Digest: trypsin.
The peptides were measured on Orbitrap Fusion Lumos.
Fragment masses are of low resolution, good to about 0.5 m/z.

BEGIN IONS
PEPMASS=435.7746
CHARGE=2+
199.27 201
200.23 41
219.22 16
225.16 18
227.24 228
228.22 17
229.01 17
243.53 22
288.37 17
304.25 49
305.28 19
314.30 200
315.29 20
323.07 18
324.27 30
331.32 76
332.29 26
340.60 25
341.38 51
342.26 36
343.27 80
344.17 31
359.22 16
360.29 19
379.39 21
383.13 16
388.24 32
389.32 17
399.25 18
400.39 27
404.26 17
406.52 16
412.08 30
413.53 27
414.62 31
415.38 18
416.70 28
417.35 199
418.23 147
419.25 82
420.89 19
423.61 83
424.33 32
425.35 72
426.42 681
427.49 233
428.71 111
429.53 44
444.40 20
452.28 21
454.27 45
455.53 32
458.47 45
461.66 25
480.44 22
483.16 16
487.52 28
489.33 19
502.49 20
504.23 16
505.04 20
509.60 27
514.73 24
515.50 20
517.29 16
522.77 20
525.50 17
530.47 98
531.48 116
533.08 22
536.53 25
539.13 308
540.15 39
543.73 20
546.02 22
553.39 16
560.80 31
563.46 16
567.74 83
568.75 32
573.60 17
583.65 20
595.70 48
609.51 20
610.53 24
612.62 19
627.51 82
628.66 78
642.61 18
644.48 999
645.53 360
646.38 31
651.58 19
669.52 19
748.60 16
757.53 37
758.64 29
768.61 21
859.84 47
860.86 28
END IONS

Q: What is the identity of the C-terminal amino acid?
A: R = arginine.

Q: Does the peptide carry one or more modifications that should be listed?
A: No modification to report.

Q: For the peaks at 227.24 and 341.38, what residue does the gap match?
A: The spacing comes out at 114.14. That corresponds to asparagine (N), residue mass 114.04.

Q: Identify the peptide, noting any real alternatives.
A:
* ILNLLER | probable, 90%

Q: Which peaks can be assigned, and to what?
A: y2 = 304.25, y3 = 417.35, y4 = 530.47, y5 = 644.48, y6 = 757.53, b2 = 227.24, b3 = 341.38, y5-NH3 = 627.51, b3-NH3 = 324.27, a2 = 199.27, y5 M+1 = 645.53

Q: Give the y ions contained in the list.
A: y2, y3, y4, y5 and y6.

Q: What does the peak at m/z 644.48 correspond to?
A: Peak at m/z 644.48, assigned y5: the last 5 residues (NLLER), charge 1+.

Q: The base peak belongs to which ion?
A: It is y5 at m/z 644.48: the last 5 residues (NLLER), charge 1+.